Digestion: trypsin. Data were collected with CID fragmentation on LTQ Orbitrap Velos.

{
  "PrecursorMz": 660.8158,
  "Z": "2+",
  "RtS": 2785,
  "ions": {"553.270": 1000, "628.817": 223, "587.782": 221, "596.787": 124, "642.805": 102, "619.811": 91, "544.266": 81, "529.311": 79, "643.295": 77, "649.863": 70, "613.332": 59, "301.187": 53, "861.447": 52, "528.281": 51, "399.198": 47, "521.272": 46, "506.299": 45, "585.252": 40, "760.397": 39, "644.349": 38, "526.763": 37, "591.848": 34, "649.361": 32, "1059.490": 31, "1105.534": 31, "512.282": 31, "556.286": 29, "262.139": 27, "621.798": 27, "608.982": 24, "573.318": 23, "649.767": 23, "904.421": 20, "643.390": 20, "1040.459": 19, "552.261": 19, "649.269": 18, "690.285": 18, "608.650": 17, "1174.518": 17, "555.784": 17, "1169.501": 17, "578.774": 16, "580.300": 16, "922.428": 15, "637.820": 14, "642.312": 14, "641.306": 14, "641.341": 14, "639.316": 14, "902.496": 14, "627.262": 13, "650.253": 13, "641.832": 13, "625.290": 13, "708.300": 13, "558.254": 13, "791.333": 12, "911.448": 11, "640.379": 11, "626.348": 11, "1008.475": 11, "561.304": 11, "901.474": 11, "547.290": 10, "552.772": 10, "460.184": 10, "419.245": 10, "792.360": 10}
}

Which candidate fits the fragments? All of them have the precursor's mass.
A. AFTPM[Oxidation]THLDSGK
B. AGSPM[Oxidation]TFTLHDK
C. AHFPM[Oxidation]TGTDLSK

AGSPM[Oxidation]TFTLHDK, choice B. For the b and y ions, the match counts are 3 for A, 16 for B and 2 for C.

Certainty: 0.99
Matched peaks: y2 262.139 | y3 399.198 | b5 460.184 | y4 512.282 | y9-64^2+ 521.272 | y9-18^2+ 544.266 | y9^2+ 553.270 | y10-18^2+ 587.782 | y10^2+ 596.787 | y5 613.332 | y11^2+ 625.290 | p-64^2+ 628.817 | b7-18 690.285 | b7 708.300 | y6 760.397 | b8-18 791.333 | y7 861.447 | b9-18 904.421 | b9 922.428 | y8 1008.475 | b10 1059.490 | y9 1105.534 | b11 1174.518